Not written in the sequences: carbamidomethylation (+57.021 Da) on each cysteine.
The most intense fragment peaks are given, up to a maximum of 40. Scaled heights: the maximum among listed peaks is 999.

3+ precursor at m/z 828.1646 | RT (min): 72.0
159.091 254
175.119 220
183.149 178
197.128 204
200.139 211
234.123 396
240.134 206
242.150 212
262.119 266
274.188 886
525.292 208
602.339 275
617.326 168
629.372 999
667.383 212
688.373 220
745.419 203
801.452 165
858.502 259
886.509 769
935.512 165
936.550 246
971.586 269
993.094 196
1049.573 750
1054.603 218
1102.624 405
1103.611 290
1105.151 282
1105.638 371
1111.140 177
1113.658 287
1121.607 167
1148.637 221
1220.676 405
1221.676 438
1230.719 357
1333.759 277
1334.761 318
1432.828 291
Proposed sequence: KQQILLSTQLVKMILKIDDVR
Estimated confidence: 99%
Mods: none | Molecular formula: C111H200N30O31S | Explained intensity: 32% | Measured neutral mass: 2481.472 Da
Matched peaks: 175.119 (y1), 240.134 (b2-17), 274.188 (y2), 617.326 (y5), 745.419 (y6), 858.502 (y7), 936.550 (y16^2), 971.586 (y8), 993.094 (y17^2), 1102.624 (y9), 1105.151 (b19^2), 1113.658 (y19^2), 1230.719 (y10)

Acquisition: The sample comes from Drosophila melanogaster. TurboID proximity labeling in Drosophila ovaries was used to map the proximal proteome of the piRNA biogenesis endoribonuclease Zucchini (Zuc). Biotinylated peptides from ovaries expressing Zuc-TurboID were compared with a control TurboID construct, here a nuclear export signal (NES) TurboID. Conditions of this sample: material: ovary; genotype: transgenic Zucchini-TurboID; treatment: bait: Zucchini-TurboID; extract: streptavidin-enriched biotinylated peptides. Cleavage enzyme: trypsin. Spectra were recorded on Orbitrap Eclipse using HCD fragmentation.